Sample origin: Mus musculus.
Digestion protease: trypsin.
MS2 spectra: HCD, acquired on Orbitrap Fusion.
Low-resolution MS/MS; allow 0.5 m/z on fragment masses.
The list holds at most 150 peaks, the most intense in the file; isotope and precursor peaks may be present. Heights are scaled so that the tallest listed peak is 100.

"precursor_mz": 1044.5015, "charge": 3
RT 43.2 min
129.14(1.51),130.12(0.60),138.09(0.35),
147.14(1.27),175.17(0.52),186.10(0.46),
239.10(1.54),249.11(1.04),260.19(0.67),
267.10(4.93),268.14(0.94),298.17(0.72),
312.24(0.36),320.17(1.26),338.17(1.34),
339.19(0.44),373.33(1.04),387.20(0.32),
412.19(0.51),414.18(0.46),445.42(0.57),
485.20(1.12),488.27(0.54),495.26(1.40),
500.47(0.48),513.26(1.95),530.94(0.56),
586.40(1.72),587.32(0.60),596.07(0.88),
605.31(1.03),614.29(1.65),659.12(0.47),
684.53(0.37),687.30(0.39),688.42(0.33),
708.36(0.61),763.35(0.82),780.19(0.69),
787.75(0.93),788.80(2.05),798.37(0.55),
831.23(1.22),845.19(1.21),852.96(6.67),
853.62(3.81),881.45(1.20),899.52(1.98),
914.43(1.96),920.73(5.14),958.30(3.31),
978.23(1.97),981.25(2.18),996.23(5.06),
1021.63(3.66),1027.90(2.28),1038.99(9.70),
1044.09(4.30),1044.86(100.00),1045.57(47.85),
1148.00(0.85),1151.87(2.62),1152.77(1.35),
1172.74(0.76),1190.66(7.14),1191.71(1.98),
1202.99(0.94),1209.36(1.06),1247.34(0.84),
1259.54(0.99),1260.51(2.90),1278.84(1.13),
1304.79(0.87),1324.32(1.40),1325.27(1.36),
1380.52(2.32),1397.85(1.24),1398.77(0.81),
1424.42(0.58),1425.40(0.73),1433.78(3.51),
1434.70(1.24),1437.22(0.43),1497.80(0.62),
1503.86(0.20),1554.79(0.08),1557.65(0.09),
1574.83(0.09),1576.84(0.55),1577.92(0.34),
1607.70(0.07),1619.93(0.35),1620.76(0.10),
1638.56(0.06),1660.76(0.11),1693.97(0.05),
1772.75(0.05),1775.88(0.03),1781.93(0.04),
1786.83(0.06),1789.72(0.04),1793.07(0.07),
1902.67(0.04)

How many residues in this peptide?
Length: 27 residues.

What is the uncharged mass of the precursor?
The value is 3130.483 Da, the product of (m/z − 1.00728) and 3.

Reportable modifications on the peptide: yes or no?
None.

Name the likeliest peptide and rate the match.
1) HEAFETDFTVHKDRVNDVCTNGQDLIK, probability 98%

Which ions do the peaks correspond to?
147.14,y_1
260.19,y_2
373.33,y_3
488.27,y_4
1574.83,y_14
845.19,y_15²⁺
978.23,y_17²⁺
1027.90,y_18²⁺
1151.87,y_20²⁺
1209.36,y_21²⁺
1259.54,y_22²⁺
1324.32,y_23²⁺
1397.85,y_24²⁺
1497.80,y_26²⁺
267.10,b_2
338.17,b_3
485.20,b_4
614.29,b_5
1557.65,b_13
605.31,b_15³⁺
1021.63,b_17²⁺
1380.52,b_24²⁺
920.73,b_24³⁺
958.30,b_25³⁺
996.23,b_26³⁺
129.14,y_1-H2O
249.11,b_2-H2O
320.17,b_3-H2O
239.10,a_2
687.30,a_6

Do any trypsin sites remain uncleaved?
Total missed: 2 (after K12 and R14).